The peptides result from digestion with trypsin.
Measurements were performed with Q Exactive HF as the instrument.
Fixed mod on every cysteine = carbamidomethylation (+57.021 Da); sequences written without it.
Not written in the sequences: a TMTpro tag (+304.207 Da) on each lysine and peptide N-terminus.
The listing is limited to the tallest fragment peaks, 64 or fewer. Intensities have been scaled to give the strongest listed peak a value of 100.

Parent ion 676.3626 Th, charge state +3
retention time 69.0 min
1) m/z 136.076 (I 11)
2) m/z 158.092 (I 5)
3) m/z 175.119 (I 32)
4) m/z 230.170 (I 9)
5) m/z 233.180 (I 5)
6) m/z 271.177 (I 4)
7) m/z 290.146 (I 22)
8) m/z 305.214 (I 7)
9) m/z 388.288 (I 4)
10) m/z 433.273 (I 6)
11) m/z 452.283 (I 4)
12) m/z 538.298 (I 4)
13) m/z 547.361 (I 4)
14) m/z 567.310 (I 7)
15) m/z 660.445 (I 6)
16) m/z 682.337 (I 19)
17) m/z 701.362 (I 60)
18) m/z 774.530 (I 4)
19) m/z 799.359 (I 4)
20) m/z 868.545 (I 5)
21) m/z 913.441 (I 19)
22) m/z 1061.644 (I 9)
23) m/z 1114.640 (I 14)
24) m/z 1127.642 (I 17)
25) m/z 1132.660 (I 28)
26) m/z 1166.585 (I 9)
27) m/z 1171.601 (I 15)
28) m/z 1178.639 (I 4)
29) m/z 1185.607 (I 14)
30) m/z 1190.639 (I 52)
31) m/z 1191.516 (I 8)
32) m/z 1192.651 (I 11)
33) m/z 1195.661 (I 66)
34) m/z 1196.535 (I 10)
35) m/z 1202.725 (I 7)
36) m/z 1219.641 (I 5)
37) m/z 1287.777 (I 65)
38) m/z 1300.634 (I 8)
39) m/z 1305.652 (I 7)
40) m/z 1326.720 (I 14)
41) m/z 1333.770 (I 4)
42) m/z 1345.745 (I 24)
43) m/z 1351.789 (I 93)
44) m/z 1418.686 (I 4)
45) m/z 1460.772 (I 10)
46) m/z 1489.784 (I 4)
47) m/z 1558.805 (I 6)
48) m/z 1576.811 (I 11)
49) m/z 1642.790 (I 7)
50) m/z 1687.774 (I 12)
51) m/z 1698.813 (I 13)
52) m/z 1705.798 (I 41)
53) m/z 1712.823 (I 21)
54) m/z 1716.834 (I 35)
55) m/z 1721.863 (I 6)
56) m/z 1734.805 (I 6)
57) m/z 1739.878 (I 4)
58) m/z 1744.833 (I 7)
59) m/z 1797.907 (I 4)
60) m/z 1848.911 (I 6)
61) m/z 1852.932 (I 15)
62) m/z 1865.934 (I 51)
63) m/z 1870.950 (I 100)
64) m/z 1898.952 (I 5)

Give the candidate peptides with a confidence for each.
FDDKPDYSYLR
Reliability: 99%

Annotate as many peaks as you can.
imm(Y) 136.08
y1-NH3 158.09
y1 175.12
y2-NH3 271.18
cleaved tag 305.21
b1 452.28
y4 538.30
b2 567.31
b3 682.34
y5 701.36
y6-NH3 799.36
y7 913.44
b4 1114.64
b6 1326.72
y8 1345.75
y9 1460.77
b7 1489.78
b8-H2O 1558.81
b8 1576.81
b9-H2O 1721.86
b9 1739.88

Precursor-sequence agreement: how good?
The error is +0.1 ppm, given a calculated m/z of 676.3625.

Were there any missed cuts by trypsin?
No missed sites.

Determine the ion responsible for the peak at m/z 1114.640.
The ion b4 gives the peak at m/z 1114.640; it corresponds to the first 4 residues (FDDK), charge 1+.